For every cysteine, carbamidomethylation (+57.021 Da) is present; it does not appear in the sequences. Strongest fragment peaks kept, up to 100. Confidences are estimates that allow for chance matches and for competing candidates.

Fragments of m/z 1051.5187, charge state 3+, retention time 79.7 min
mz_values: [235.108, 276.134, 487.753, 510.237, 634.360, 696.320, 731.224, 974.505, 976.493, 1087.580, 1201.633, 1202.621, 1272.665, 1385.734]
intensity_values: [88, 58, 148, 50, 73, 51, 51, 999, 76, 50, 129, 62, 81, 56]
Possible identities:
  SFFQWQVEQEESK(+114.04)LANIPQDQFLAR (confidence 0.90)
PTMs: a diglycine remnant of ubiquitin on K13
Elemental formula: C142H210N38O44
Precursor mass error: -0.6 ppm
Matched intensity: 90%
Explained peaks: 634.360 = y5; 974.505 = y8; 487.753 = y8++; 1087.580 = y9; 1201.633 = y10; 1272.665 = y11; 1385.734 = y12; 235.108 = b2; 510.237 = b4; 696.320 = b5; 276.134 = internal FQ

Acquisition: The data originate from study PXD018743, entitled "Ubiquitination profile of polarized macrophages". The analysed material came from Mus musculus. Experimental condition: material: macrophages; treatment: lipopolysaccharide; extract: K-ε-GG ubiquitin remnant peptide enrichment. Enzymatic digestion was performed using trypsin. Spectra were acquired by HCD fragmentation; the instrument was Q Exactive.